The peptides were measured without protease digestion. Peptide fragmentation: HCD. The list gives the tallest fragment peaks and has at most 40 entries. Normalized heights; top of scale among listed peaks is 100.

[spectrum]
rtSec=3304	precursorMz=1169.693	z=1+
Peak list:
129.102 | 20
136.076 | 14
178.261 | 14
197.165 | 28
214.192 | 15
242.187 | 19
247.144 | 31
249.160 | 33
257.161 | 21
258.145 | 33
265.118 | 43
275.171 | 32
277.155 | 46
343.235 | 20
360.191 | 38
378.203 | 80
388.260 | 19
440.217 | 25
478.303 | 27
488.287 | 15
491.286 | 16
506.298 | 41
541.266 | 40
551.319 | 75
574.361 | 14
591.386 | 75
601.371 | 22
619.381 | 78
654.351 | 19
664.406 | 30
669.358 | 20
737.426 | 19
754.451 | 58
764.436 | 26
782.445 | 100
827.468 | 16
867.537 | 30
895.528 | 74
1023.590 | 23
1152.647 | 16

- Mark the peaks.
  129.10: y1-H2O, 136.08: imm(Y), 257.16: y2-H2O, 275.17: y2, 360.19: LTY-H2O internal, 378.20: LTY internal, 491.29: b4, 506.30: LTYK internal, 551.32: y4, 591.39: a5, 601.37: b5-H2O, 619.38: b5, 754.45: a6, 764.44: b6-H2O, 782.45: b6, 867.54: a7, 895.53: b7, 1023.59: b8

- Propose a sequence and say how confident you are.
  ILTYKYLQK
How sure: almost certain

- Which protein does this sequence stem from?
  Mast/stem cell growth factor receptor Kit (KIT, P10721), residues 542 to 550.

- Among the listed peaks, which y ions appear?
  y2 and y4.